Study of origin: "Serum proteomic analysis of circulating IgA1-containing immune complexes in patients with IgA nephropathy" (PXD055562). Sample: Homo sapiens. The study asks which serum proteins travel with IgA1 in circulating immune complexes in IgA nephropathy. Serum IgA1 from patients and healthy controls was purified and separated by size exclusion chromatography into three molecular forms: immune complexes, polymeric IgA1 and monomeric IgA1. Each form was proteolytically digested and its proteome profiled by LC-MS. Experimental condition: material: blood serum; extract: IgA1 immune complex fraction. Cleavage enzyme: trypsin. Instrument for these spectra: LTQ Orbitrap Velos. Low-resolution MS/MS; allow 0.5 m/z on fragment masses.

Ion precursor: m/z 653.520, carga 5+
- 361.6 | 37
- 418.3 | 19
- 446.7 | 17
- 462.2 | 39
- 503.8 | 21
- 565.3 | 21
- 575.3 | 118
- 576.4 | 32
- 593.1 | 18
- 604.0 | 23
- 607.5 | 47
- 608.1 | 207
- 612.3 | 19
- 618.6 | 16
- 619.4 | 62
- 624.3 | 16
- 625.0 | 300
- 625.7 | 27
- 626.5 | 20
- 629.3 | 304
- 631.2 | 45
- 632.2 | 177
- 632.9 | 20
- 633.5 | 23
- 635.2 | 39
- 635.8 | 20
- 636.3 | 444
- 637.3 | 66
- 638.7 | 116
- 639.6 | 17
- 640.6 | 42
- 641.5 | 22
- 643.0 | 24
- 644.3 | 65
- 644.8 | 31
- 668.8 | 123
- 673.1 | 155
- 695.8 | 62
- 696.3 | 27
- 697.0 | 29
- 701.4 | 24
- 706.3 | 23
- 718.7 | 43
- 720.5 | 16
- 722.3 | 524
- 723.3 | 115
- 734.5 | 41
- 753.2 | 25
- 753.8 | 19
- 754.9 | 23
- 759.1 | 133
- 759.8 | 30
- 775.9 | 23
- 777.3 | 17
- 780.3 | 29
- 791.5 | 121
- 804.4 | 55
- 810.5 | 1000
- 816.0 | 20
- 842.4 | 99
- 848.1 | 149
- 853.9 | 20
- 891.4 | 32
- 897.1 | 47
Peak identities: 462.2 y4, 575.3 y5 +L, 722.3 y6 +M[Oxidation], 791.5 b20^3, 810.5 b21^3 +G, 848.1 b22^3 +I, 638.7 b11^2 or b16^3, 576.4 y5 13C, 723.3 y6 13C
Candidate sequences:
  VLVDHFGYTKDDKHEQDMVNGIM[Oxidation]LSVEK, more likely than not
  VLVDHFGYTKDDKHEQDM[Oxidation]VNGIMLSVEK, less likely
Protein: Apolipoprotein B-100 (APOB, P04114)